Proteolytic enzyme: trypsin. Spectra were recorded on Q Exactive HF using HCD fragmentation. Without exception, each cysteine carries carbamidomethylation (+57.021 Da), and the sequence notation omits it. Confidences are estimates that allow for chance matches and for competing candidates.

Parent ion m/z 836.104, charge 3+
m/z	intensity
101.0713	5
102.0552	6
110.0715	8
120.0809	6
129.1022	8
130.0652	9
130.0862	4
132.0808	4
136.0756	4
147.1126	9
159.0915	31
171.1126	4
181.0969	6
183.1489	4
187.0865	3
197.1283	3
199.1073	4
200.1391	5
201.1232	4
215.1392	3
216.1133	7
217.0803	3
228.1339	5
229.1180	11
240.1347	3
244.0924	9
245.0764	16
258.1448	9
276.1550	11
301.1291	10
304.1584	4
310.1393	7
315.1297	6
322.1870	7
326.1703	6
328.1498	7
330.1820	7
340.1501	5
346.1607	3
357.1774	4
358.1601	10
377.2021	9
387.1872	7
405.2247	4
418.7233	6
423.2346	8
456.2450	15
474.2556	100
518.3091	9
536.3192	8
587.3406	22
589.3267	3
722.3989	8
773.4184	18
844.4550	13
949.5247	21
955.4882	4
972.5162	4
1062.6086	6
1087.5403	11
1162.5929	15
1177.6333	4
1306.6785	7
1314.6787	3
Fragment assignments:
101.0713,immonium Q
102.0552,immonium E
110.0715,immonium H
129.1022,y1-H2O
130.0862,y1-NH3
147.1126,y1
159.0915,immonium W
171.1126,PT-CO internal
181.0969,PT-H2O internal
197.1283,TL-H2O internal
199.1073,PT internal
200.1391,NI-CO internal
215.1392,TL internal
217.0803,DE-CO internal
228.1339,NI internal
229.1180,y4-NH3 2+
244.0924,DQ internal
245.0764,DE internal
258.1448,y2-H2O
276.1550,y2
301.1291,WN internal
310.1393,PTE-H2O internal
315.1297,DQA internal
322.1870,b3
328.1498,PTE internal
340.1501,LDE-H2O internal
357.1774,LDQ internal
358.1601,LDE internal
377.2021,y3
405.2247,b4-H2O
418.7233,b7 2+
423.2346,b4
456.2450,y4-H2O
474.2556,y4
518.3091,b5-H2O
536.3192,b5
587.3406,y5
589.3267,b10 2+
722.3989,b6
773.4184,y6
844.4550,y7
949.5247,b8
955.4882,y8-NH3
972.5162,y8
1062.6086,b9
1087.5403,y9
1177.6333,b10
1306.6785,b11
Proposed sequence: AIHTLWNILDELDQAWLPTEK
Chance of being right: 99%
PTMs: none
Molecular formula: C116H176N28O34
Calculated monoisotopic mass: 2505.2904 Da
Matched intensity: 85%
Cleavages seen: 18 of 20
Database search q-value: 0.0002
Order not shown by the fragments: A1-H3